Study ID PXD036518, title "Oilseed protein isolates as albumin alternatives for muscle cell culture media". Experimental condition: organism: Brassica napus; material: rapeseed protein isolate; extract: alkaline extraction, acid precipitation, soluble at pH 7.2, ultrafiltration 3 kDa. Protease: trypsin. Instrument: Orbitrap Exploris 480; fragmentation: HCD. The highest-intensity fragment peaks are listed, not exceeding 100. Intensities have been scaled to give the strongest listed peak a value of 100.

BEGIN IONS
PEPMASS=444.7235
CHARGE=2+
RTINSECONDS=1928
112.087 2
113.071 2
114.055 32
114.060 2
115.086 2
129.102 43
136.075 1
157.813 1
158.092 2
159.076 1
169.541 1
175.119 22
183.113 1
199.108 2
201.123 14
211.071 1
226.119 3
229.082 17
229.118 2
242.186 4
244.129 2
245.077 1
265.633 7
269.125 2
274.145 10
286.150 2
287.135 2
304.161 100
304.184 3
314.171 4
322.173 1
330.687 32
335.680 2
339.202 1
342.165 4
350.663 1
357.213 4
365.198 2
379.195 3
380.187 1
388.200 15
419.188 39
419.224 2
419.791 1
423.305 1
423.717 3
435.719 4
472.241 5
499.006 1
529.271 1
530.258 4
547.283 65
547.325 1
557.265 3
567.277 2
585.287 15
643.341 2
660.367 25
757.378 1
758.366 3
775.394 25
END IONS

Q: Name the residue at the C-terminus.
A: Arginine (R).

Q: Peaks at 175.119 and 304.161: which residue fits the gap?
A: The gap amounts to 129.042; the matching residue is glutamate (E) at residue mass 129.043.

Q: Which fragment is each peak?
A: 112.087 immonium R-NH3 | 114.055 b1 | 158.092 y1-NH3 | 175.119 y1 | 201.123 int DL-CO | 211.071 b2-H2O | 229.082 b2 | 229.118 int DL | 242.186 int LK | 244.129 int KD | 245.077 int DE | 265.633 y4-NH3(2+) | 274.145 y4(2+) | 286.150 y2-H2O | 287.135 y2-NH3 | 304.161 y2 | 314.171 a3 | 322.173 y5-NH3(2+) | 330.687 y5(2+) | 342.165 b3 | 357.213 int DLK | 379.195 y6-H2O(2+) | 388.200 y6(2+) | 419.188 y3 | 435.719 precursor-H2O(2+) | 472.241 int DLKD | 529.271 y4-H2O | 530.258 y4-NH3 | 547.283 y4 | 567.277 b5-H2O | 585.287 b5 | 643.341 y5-NH3 | 660.367 y5 | 757.378 y6-H2O | 758.366 y6-NH3 | 775.394 y6

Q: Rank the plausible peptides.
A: [Acetyl]-ADLKDER
ID confidence: 0.99
Close rivals: none in contention

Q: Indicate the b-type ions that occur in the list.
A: b1, b2, b3 and b5.

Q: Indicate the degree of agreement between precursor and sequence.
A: Calculated m/z: 444.7247; error: -2.7 ppm.